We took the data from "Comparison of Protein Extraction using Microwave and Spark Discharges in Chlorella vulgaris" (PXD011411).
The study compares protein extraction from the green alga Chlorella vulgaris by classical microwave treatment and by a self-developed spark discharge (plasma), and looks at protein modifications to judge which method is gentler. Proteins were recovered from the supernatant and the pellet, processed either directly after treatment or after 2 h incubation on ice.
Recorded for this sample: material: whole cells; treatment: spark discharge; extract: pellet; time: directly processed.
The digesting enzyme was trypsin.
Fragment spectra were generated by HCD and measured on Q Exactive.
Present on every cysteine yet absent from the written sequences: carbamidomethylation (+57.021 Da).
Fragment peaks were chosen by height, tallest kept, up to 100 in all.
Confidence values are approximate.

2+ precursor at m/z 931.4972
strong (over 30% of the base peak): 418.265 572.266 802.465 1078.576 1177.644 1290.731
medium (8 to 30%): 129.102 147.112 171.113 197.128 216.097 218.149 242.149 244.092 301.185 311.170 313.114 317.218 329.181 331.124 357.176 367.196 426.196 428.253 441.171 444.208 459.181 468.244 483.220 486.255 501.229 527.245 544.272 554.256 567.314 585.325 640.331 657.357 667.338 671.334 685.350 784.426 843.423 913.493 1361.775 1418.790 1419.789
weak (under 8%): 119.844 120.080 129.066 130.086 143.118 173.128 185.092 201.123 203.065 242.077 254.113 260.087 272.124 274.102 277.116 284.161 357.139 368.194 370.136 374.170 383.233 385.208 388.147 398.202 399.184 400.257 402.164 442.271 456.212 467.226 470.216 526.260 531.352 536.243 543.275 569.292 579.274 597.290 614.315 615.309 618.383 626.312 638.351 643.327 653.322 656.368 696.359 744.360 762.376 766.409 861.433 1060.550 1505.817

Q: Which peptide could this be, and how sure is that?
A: LGADSGALVFEPSSLTVAK (prob. 0.99)

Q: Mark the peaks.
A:
120.080	Imm-F
129.066	int GA
129.102	y1-H2O
130.086	y1-NH3
143.118	a2
147.112	y1
171.113	b2
185.092	int PS
201.123	y2-NH3
203.065	int DS
216.097	int SGA
218.149	y2
242.077	int DSG-H2O
242.149	b3
244.092	int GAD
254.113	int PSS-H2O
260.087	int DSG
272.124	int PSS
274.102	int ADS
277.116	int FE
317.218	y3
329.181	a4
331.124	int GADS
357.176	b4
374.170	int FEP
385.208	int PSSL
400.257	y4-H2O
418.265	y4
426.196	b5-H2O
444.208	b5
483.220	b6-H2O
486.255	int PSSLT
501.229	b6
531.352	y5
544.272	a7
554.256	b7-H2O
572.266	b7
585.325	int PSSLTV
618.383	y6
657.357	a8
667.338	b8-H2O
685.350	b8
766.409	b9-H2O
802.465	y8
1078.576	y10
1177.644	y11
1290.731	y12
1361.775	y13
1418.790	y14
1419.789	y14 M+1
1505.817	y15

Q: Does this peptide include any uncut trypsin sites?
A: Count: 0.

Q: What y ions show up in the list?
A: y1, y2, y3, y4, y5, y6, y8, y10, y11, y12, y13, y14 and y15.

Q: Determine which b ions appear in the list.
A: b2, b3, b4, b5, b6, b7 and b8.